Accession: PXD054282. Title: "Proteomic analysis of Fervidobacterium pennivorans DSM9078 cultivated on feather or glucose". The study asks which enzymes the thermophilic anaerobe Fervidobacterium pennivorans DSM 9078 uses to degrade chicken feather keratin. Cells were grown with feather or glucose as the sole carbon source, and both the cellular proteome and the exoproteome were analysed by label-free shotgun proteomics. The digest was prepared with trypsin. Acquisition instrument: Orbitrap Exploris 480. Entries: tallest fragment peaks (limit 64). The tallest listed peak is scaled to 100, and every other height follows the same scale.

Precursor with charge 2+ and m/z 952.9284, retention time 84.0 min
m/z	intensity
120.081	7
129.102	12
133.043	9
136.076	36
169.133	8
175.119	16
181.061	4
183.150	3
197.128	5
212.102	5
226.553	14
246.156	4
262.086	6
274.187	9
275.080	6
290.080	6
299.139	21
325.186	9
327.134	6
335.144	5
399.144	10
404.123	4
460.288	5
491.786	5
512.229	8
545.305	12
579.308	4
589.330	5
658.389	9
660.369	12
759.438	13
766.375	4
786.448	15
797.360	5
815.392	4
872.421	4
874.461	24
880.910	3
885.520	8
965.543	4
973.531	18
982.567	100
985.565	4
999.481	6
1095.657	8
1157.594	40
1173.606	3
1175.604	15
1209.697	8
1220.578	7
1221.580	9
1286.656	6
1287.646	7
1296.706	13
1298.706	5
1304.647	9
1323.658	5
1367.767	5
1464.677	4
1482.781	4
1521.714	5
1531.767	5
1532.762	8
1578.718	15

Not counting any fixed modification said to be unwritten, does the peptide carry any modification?
Yes. Reportable: carbamidomethylation on C5 and oxidation on W7.

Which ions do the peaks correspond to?
175.119: y1; 246.156: y2; 460.288: y4; 589.330: y5; 660.369: y6; 759.438: y7; 874.461: y8; 973.531: y9; 1175.604: y10; 1304.647: y11; 1464.677: y12; 1578.718: y14; 327.134: b2; 1157.594: y10-H2O; 299.139: a2; 262.086: int. C[+57.0215]E-CO; 275.080: int. GGC[+57.0215]; 290.080: int. C[+57.0215]E; 404.123: int. GGC[+57.0215]E; 133.043: immonium C(cam); 136.076: immonium Y

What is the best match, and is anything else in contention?
  YYGGC[+57.0215]EW[+15.9949]VDVAETLAR [fairly confident]

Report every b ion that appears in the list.
b2.

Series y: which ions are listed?
y1, y2, y4, y5, y6, y7, y8, y9, y10, y11, y12 and y14.

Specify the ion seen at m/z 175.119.
Identity of m/z 175.119: y1 - the last residue (R), charge 1+.

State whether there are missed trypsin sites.
No missed cleavages.